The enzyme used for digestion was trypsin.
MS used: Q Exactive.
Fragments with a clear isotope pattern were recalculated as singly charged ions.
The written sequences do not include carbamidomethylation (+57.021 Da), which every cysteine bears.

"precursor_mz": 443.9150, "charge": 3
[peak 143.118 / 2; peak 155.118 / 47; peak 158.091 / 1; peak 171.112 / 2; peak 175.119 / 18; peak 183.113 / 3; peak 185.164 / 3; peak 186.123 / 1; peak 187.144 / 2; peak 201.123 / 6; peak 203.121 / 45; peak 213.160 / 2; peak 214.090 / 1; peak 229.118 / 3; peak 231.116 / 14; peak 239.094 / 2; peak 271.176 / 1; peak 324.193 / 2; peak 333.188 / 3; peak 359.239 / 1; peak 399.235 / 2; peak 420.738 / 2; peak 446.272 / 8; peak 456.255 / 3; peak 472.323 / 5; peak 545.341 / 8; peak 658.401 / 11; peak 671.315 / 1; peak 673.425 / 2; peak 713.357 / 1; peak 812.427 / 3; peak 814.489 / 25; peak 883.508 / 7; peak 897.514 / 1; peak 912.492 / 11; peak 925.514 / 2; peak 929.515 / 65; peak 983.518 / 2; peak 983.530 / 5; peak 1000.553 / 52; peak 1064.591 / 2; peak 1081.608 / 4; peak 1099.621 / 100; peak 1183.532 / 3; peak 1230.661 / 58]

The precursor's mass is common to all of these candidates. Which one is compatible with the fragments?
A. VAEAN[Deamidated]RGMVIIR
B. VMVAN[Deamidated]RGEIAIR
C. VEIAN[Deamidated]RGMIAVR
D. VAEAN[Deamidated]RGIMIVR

B; VMVAN[Deamidated]RGEIAIR. Matched b and y ions stand at 3 for A, 9 for B, 3 for C and 4 for D.

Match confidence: confident, 98%
Peak assignments: 175.119 (y1) | 359.239 (y3) | 472.323 (y4) | 814.489 (y7) | 929.515 (y8) | 1000.553 (y9) | 1099.621 (y10) | 1230.661 (y11) | 231.116 (b2) | 158.091 (y1-NH3) | 271.176 (y2-NH3) | 399.235 (y7-NH3 2+) | 912.492 (y8-NH3) | 456.255 (y8-H2O 2+) | 983.530 (y9-NH3) | 1081.608 (y10-H2O) | 203.121 (a2) | 143.118 (internal-VA-CO) | 171.112 (internal-VA)